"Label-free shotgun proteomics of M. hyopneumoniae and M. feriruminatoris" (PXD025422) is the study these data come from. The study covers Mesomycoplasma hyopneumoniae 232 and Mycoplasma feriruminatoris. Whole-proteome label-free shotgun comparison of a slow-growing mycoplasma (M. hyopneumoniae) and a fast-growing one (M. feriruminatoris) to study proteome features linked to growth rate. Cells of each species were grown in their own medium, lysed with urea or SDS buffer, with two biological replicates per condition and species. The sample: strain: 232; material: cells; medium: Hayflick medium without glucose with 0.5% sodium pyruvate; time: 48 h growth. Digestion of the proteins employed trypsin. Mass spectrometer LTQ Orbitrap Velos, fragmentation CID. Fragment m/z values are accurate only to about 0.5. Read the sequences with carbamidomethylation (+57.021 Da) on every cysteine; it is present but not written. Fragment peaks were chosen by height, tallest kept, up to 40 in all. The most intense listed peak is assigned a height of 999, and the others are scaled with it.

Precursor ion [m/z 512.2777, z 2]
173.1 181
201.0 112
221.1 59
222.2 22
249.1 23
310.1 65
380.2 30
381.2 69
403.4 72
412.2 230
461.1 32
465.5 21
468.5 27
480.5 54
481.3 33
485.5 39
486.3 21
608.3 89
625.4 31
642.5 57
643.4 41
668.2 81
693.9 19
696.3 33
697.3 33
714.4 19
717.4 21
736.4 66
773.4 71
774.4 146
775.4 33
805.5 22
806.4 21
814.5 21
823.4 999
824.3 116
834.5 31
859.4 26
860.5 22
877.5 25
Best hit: SISQNLAYK
Confidence: 0.99
Monoisotopic mass: 1022.5397 Da | Mass error: +1.2 ppm | Cleavages seen: 6 of 8 | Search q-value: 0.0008 | Source protein: Glucose-6-phosphate isomerase (pgi, Q600A8) | Protein positions: 235-243 | Protein's organism: Mesomycoplasma hyopneumoniae | Stretches of unproven order: S1-I2, N5-L6
Annotated peaks: 173.1 a(2); 201.0 b(2); 310.1 y(2); 381.2 y(3); 412.2 y(7)++; 608.3 y(5); 625.4 b(6)-H2O; 696.3 b(7)-H2O; 697.3 b(7)-NH3; 714.4 b(7); 736.4 y(6); 823.4 y(7); 824.3 y(7) iso1; 859.4 b(8)-H2O; 877.5 b(8)